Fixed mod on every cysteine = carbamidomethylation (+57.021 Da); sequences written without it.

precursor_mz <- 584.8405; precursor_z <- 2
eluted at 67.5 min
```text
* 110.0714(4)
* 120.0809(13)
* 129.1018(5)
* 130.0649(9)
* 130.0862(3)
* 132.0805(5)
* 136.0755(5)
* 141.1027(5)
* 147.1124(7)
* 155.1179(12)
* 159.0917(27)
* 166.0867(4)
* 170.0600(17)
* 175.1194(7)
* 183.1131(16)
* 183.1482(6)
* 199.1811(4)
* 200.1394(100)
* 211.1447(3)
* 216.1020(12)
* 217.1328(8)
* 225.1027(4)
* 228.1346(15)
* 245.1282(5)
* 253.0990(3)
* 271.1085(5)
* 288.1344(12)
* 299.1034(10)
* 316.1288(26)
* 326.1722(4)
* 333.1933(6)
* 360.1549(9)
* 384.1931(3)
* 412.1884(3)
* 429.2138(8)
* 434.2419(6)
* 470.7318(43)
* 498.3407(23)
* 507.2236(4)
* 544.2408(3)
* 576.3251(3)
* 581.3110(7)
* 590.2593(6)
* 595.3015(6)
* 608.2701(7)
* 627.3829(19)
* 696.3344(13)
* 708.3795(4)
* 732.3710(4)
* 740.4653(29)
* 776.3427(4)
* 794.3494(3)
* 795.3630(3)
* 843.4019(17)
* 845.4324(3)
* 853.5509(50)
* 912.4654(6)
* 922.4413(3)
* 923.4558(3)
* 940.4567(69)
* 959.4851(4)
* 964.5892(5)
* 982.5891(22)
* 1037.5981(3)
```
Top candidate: WELIEPLIR
ID confidence: 99%
Modified residues: none
Theoretical neutral mass: 1167.6652 Da
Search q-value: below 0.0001
Measured neutral mass: 1167.666 Da
Residues whose order the peaks leave open: P6-I8
Labelled peaks:
159.0917,Imm-W
175.1194,y1
288.1344,a2
316.1288,b2
429.2138,b3
498.3407,y4
576.3251,p-NH3++
627.3829,y5
740.4653,y6
853.5509,y7
964.5892,y8-H2O
982.5891,y8
Another precursor seems to contribute: NLPFDFTWK, charge 2, m/z 584.30; its peaks: y1 147.1124, b2 228.1346, y2 333.1933, y3 434.2419, y4 581.3110, y5 696.3344, y6 843.4019, y7 940.4567

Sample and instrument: The sample was taken from Scophthalmus maximus. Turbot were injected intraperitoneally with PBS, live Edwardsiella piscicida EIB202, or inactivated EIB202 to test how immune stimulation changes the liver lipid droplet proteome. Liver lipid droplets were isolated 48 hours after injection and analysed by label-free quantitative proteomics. Conditions of this sample: material: liver lipid droplets; time: 48 hours post-injection; treatment: PBS injection (control). Enzymatic digestion was performed using trypsin. Run on Q Exactive HF, fragmented with HCD.